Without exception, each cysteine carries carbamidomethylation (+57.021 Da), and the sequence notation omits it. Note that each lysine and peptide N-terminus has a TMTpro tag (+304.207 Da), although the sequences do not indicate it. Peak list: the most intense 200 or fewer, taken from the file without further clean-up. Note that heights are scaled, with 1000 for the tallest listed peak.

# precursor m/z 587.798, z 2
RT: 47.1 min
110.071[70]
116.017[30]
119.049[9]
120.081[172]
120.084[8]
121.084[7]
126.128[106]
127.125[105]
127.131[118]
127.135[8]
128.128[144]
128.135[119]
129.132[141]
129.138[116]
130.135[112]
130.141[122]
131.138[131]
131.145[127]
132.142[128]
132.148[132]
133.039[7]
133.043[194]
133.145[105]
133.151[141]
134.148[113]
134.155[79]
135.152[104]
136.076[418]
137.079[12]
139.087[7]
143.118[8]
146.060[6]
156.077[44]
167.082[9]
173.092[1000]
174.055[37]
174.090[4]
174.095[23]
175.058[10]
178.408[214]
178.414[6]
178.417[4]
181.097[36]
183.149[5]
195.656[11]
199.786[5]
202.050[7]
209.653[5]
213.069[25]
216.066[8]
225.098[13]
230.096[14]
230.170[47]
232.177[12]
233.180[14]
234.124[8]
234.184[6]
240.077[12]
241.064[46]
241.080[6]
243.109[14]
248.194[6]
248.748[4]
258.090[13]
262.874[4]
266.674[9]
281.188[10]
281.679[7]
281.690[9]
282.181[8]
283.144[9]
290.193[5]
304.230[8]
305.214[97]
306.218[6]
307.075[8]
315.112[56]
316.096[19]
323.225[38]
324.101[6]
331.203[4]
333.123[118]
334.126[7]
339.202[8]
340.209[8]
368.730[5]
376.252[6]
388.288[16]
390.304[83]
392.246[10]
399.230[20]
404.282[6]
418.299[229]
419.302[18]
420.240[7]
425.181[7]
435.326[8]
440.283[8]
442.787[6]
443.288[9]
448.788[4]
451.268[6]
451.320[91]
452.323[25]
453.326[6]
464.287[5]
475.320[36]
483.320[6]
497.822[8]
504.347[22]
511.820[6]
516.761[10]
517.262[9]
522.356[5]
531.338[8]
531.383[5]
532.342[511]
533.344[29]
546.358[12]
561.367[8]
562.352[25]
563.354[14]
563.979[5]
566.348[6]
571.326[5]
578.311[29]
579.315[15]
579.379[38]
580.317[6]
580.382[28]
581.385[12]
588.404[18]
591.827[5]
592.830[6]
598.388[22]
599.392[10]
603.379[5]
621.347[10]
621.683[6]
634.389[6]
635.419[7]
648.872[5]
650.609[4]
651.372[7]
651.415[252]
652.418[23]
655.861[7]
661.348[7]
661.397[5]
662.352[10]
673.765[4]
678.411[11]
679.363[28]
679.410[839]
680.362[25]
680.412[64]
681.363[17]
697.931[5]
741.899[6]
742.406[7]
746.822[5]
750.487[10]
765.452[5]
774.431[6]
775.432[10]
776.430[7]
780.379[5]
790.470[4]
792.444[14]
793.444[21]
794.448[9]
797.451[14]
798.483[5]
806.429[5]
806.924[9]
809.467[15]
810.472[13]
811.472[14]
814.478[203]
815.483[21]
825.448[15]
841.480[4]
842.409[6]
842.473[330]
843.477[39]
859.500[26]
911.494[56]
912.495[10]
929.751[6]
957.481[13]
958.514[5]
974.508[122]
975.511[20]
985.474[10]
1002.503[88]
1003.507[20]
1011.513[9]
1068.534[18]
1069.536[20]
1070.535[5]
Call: INFYCPG - 0.90
Modifications: only the fixed ones; Molecular formula: C48[13C]7H80N10[15N]2O14S; Share of listed intensity explained: 78%; Bond coverage: 5 of 6; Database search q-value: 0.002; From protein: FACT complex subunit SPT16 (SUPT16H, Q9Y5B9); Protein positions: 570-576; Organism: Homo sapiens; Measured neutral mass: 1173.581 Da; Termini: one end was not made by the enzyme; Residues whose order the peaks leave open: P6-G7
Fragment ions:
mz,ion
173.092,y2
679.410,b3
532.342,b2
136.076,imm Y
842.473,b4
651.415,a3
418.299,b1
814.478,a4
133.043,imm C(cam)
120.081,imm F
128.128,tag reporter
133.151,tag reporter
129.132,tag reporter
132.148,tag reporter
131.138,tag reporter
132.142,tag reporter
131.145,tag reporter
130.141,tag reporter
974.508,a5
128.135,tag reporter
333.123,y3
127.131,tag reporter
129.138,tag reporter
134.148,tag reporter
130.135,tag reporter
126.128,tag reporter
127.125,tag reporter
133.145,tag reporter
135.152,tag reporter
305.214,intact tag
1002.503,b5
390.304,a1
134.155,tag reporter
680.412,b3 isotope
315.112,y3-H2O
843.477,b4 isotope
533.344,b2 isotope
174.095,y2 isotope
652.418,a3 isotope
504.347,a2
815.483,a4 isotope
975.511,a5 isotope
1003.507,b5 isotope
419.302,b1 isotope
825.448,b4-NH3
230.096,int(CP-CO)
258.090,int(CP)
137.079,imm Y isotope
985.474,b5-NH3
127.135,tag reporter
334.126,y3 isotope
425.181,int(NFY)
121.084,imm F isotope
306.218,intact tag isotope
324.101,int(YC)
661.397,b3-H2O

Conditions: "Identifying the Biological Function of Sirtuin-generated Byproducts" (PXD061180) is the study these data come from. Origin (species): Homo sapiens. Sample conditions: strain: HCT116; material: cell lysate; extract: soluble fraction after 48-58 °C heat gradient; multiplexed treatments: water control, O-acetyl-ADP-ribose, ADP-ribose, nicotinamide, NAD, AMP (1 mM each). The proteins had been digested by trypsin. Measured on Orbitrap Fusion Lumos (HCD).